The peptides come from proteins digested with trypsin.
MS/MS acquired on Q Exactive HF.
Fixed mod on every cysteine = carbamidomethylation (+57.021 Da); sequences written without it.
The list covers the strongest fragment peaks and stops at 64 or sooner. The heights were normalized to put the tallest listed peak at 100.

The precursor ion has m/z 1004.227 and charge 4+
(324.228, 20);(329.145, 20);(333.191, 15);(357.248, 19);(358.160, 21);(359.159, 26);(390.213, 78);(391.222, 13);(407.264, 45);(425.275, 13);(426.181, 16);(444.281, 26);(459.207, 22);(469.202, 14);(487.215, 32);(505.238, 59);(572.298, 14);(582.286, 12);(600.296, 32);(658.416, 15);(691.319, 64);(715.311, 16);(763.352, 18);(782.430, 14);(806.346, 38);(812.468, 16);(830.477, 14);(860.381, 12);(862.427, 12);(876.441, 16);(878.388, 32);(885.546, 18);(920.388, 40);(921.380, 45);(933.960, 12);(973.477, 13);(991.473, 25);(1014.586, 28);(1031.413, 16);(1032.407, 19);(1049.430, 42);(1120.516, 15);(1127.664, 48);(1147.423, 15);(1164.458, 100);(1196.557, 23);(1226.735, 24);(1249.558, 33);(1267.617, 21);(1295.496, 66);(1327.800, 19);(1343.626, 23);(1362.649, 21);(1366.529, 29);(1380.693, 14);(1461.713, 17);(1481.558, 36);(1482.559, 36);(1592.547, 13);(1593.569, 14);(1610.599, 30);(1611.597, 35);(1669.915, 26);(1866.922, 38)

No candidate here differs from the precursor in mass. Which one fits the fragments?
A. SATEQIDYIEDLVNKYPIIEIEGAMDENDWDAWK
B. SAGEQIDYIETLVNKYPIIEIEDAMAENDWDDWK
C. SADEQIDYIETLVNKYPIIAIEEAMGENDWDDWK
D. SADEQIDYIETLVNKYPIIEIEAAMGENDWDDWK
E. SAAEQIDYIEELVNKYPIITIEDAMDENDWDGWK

Option: E; peptide: SAAEQIDYIEELVNKYPIITIEDAMDENDWDGWK.

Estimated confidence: fairly confident, 90%
Identified fragments: {"y2": 333.191, "y3": 390.213, "y4": 505.238, "y5": 691.319, "y6": 806.346, "y7": 920.388, "y8": 1049.430, "y9": 1164.458, "y10": 1295.496, "y11": 1366.529, "y12": 1481.558, "y13": 1610.599, "b4": 359.159, "b5": 487.215, "b6": 600.296, "b8": 878.388, "b9": 991.473, "b10": 1120.516, "b11": 1249.558, "b12": 1362.649, "b13": 1461.713, "b16": 1866.922, "b16++": 933.960, "y8-H2O": 1031.413, "y8-NH3": 1032.407, "y9-NH3": 1147.423, "y13-NH3": 1593.569, "b5-H2O": 469.202, "b6-H2O": 582.286, "b8-H2O": 860.381, "int(PII)": 324.228, "int(AEQ)": 329.145, "int(IED)": 358.160, "int(PIIT)": 425.275, "int(TIED)": 459.207, "y12 M+1": 1482.559, "y13 M+1": 1611.597}